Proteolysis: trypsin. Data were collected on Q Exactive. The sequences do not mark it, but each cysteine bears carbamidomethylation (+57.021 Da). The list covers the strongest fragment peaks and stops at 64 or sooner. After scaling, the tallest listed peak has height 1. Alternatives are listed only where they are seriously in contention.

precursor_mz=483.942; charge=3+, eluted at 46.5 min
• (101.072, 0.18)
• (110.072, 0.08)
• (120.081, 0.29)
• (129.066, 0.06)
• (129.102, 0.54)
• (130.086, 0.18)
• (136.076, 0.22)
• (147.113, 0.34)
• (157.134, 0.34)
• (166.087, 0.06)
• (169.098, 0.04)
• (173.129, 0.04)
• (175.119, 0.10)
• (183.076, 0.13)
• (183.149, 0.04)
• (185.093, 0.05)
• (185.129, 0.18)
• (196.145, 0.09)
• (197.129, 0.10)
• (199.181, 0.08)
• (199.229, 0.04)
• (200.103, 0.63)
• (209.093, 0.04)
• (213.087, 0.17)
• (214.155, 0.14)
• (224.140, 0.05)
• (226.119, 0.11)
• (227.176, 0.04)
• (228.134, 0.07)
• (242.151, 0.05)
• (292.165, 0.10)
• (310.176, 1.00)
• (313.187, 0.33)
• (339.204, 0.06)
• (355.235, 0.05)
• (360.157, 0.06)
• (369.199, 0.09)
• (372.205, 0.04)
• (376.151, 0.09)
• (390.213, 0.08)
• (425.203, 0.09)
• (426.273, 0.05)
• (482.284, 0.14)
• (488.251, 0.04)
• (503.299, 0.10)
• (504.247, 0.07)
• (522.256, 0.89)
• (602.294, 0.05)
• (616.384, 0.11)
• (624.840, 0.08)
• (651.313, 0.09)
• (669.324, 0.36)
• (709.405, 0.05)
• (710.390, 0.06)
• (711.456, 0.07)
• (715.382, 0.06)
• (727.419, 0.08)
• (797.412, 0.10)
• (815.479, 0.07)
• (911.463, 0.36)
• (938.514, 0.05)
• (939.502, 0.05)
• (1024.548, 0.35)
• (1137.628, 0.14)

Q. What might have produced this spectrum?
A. IAQILNKFPDYK
Match probability: 99%

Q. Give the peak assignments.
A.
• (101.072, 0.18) imm. Q
• (110.072, 0.08) ?
• (120.081, 0.29) imm. F
• (129.066, 0.06) ?
• (129.102, 0.54) y1-H2O
• (130.086, 0.18) y1-NH3
• (136.076, 0.22) imm. Y
• (147.113, 0.34) y1
• (157.134, 0.34) a2
• (166.087, 0.06) ?
• (169.098, 0.04) ?
• (173.129, 0.04) ?
• (175.119, 0.10) ?
• (183.076, 0.13) ?
• (183.149, 0.04) ?
• (185.093, 0.05) internal-PD-CO
• (185.129, 0.18) b2
• (196.145, 0.09) ?
• (197.129, 0.10) ?
• (199.181, 0.08) internal-IL-CO
• (199.229, 0.04) ?
• (200.103, 0.63) internal-AQ
• (209.093, 0.04) ?
• (213.087, 0.17) internal-PD
• (214.155, 0.14) internal-QI-CO
• (224.140, 0.05) ?
• (226.119, 0.11) ?
• (227.176, 0.04) internal-IL
• (228.134, 0.07) internal-LN
• (242.151, 0.05) internal-QI
• (292.165, 0.10) y2-H2O
• (310.176, 1.00) y2
• (313.187, 0.33) b3
• (339.204, 0.06) ?
• (355.235, 0.05) internal-QIL
• (360.157, 0.06) internal-FPD
• (369.199, 0.09) ?
• (372.205, 0.04) ?
• (376.151, 0.09) internal-PDY
• (390.213, 0.08) internal-NKF
• (425.203, 0.09) y3
• (426.273, 0.05) b4
• (482.284, 0.14) ?
• (488.251, 0.04) internal-KFPD
• (503.299, 0.10) internal-LNKF
• (504.247, 0.07) y4-H2O
• (522.256, 0.89) y4
• (602.294, 0.05) ?
• (616.384, 0.11) ?
• (624.840, 0.08) y10-NH3++
• (651.313, 0.09) y5-H2O
• (669.324, 0.36) y5
• (709.405, 0.05) ?
• (710.390, 0.06) ?
• (711.456, 0.07) ?
• (715.382, 0.06) ?
• (727.419, 0.08) ?
• (797.412, 0.10) y6
• (815.479, 0.07) ?
• (911.463, 0.36) y7
• (938.514, 0.05) ?
• (939.502, 0.05) ?
• (1024.548, 0.35) y8
• (1137.628, 0.14) y9

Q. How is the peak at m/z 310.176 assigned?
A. The identity of the m/z 310.176 peak is y2: the last 2 residues (YK), charge 1+.

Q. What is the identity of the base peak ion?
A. The ion observed at m/z 310.176 is y2. It represents the last 2 residues (YK), charge 1+.